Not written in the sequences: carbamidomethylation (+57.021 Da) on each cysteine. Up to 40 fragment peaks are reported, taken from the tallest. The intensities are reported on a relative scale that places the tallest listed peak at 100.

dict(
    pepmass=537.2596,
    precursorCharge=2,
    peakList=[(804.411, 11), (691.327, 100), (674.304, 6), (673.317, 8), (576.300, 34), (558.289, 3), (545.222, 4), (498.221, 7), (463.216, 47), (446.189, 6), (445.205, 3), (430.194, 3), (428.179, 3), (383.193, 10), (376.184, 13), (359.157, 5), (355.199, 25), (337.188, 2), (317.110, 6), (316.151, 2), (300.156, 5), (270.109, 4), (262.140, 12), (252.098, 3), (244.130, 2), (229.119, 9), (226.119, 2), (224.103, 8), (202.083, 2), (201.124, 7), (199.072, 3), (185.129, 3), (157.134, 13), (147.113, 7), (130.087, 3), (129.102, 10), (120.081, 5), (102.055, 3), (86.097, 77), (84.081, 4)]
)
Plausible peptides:
- (pyro)-ESAIDLSNDK	firm
PTMs: cyclisation to pyroglutamate on the N-terminus
Share of listed intensity explained: 95%
Bond coverage: 8 of 9
Measured neutral mass: 1072.505 Da
Residues the ladder does not order: E1-S2
Fragment matches: imm. K-NH3 (84.081), imm. L/I (86.097), imm. E (102.055), y1-H2O (129.102), y1-NH3 (130.087), y1 (147.113), int AI-CO (157.134), int AI (185.129), b2 (199.072), int LS (201.124), int SN (202.083), int ID (229.119), y2-H2O (244.130), b3-H2O (252.098), y2 (262.140), b3 (270.109), int AID (300.156), int DLS (316.151), int SND (317.110), a4 (355.199), y3-NH3 (359.157), y3 (376.184), b4 (383.193), int DLSN (430.194), y4-H2O (445.205), y4-NH3 (446.189), y4 (463.216), b5 (498.221), y5-H2O (558.289), y5 (576.300), y6-H2O (673.317), y6-NH3 (674.304), y6 (691.327), y7 (804.411)

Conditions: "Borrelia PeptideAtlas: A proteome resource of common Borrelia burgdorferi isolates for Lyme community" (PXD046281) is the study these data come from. The sample was prepared from Borreliella burgdorferi. Recorded for this sample: run type: fraction series; strain: B31-5A4; extract: total proteome, high pH reversed-phase fractionation; fraction: fraction 5.